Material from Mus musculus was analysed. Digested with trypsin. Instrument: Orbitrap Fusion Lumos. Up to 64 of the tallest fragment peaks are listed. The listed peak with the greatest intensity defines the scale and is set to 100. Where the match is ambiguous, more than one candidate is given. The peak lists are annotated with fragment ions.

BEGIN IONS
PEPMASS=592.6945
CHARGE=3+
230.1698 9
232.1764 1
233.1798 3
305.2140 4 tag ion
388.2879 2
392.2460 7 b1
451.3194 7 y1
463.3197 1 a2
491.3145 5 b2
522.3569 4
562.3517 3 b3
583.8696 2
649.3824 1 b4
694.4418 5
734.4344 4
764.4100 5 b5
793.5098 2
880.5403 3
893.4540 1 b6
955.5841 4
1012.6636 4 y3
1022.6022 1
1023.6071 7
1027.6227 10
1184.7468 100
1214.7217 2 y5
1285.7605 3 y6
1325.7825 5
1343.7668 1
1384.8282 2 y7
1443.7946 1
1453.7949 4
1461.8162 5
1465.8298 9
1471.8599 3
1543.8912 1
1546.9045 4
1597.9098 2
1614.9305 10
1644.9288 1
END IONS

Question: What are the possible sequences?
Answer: [TMTpro]-SVASDEK[TMTpro]K[TMTpro]
Posterior probability: 0.99